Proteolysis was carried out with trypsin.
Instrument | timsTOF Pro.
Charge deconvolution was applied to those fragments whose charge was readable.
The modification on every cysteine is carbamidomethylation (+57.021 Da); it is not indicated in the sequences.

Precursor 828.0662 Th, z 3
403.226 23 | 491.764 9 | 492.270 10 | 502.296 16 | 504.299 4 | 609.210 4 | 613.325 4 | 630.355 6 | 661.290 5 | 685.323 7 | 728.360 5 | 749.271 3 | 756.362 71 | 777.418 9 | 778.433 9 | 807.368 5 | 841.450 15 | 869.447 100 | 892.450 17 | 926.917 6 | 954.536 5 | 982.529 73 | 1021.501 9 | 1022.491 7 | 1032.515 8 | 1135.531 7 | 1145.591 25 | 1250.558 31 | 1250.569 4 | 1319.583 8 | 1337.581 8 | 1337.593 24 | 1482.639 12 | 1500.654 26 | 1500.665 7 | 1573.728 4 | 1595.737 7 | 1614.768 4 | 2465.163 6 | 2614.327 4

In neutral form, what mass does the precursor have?
Take the m/z, subtract 1.00728, multiply what remains by 3, and you get 2481.177 Da.

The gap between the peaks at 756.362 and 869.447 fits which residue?
Delta = 113.085; match: leucine or isoleucine (L/I) (residue mass 113.084).

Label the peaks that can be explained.
403.226: y4+ | 502.296: y5+ +V | 630.355: y6+ +Q | 777.418: y7+ +F | 892.450: y8+ +D | 1021.501: y9+ +E | 1135.531: y10+ +N | 1250.569: y11+ +N(deam) | 1337.593: y12+ +S | 1500.665: y13+ +Y | 807.368: y14++ +I | 685.323: b6+ | 756.362: b7+ +A | 869.447: b8+ +I | 982.529: b9+ +I | 491.764: b9++ | 1145.591: b10+ +Y | 926.917: b16++ | 613.325: y6-NH3+ | 1319.583: y12-H2O+ | 1482.639: y13-H2O+ | 1595.737: y14-H2O+ | 1573.728: b14-NH3+ | 841.450: a8+ | 954.536: a9+ | 492.270: b9++ 13C

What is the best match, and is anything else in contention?
TSRPENAIIYSN(deam)NEDFQVGQAK
How sure: highly likely

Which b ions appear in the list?
b6, b7, b8, b9, b10 and b16.

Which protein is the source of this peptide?
Transketolase (Tkt, P40142), residues 472 to 493.

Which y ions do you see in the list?
y4, y5, y6, y7, y8, y9, y10, y11, y12, y13 and y14.

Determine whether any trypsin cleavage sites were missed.
It has none.